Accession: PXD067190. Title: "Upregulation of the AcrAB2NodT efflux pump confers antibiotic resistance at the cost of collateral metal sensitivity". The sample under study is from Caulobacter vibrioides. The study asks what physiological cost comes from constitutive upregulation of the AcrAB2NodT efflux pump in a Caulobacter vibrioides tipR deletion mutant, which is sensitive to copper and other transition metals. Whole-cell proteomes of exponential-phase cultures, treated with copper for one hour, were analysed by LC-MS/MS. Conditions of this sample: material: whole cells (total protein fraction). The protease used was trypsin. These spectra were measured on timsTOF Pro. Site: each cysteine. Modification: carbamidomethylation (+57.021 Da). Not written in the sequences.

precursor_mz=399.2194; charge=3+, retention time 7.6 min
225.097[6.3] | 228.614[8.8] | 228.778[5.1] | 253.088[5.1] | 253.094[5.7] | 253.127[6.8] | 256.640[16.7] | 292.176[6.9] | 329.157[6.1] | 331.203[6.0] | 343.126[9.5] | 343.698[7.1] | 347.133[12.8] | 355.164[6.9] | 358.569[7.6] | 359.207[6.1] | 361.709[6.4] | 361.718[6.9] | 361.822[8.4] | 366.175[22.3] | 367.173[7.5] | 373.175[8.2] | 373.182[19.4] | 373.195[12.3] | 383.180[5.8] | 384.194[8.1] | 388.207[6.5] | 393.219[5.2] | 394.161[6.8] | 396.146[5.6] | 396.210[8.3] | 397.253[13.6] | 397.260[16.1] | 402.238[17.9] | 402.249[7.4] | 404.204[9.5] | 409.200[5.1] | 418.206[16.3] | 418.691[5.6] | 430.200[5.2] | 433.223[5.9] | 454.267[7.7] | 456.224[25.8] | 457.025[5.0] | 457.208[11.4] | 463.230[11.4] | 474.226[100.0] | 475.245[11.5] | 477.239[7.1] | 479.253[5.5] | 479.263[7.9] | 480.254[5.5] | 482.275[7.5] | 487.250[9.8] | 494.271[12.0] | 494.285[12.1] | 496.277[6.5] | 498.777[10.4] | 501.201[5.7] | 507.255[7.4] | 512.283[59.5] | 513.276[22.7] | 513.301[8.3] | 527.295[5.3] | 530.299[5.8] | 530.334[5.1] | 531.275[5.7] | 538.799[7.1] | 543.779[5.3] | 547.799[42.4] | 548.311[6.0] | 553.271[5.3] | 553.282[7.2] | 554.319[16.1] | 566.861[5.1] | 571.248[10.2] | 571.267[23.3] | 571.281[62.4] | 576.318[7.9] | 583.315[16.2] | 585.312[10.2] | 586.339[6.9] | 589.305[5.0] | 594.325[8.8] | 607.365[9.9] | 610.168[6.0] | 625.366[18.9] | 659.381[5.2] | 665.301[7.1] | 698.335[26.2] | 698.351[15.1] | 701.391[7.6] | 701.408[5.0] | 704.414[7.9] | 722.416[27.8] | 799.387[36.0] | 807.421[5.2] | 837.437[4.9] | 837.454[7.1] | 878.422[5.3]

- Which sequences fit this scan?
  TTRDPIDHIK - 99%

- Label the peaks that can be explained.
  474.226 (b4), 571.281 (b5), 512.283 (y4), 547.799 (y9++), 799.387 (b7), 722.416 (y6), 456.224 (b4-H2O), 366.175 (internal IDH), 373.182 (internal TRD), 625.366 (y5), 397.253 (y3), 494.271 (y4-H2O), 457.208 (b4-NH3), 463.230 (internal PIDH), 607.365 (y5-H2O), 228.614 (b4-H2O++), 479.263 (internal IDHI), 704.414 (y6-H2O), 538.799 (y9-H2O++), 837.454 (y7), 361.718 (y6++), 225.097 (internal DH-CO), 359.207 (b3), 331.203 (a3), 253.094 (internal DH), 553.271 (b5-H2O), 393.219 (parent-H2O+++)

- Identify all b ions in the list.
  b3, b4, b5 and b7.

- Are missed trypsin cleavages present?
  missed=1; after R3.

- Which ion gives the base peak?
  Ion b4 is the peak at m/z 474.226: the first 4 residues (TTRD), charge 1+.

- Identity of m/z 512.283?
  m/z: 512.283 | Ion: y4 | Description: the last 4 residues (DHIK), charge 1+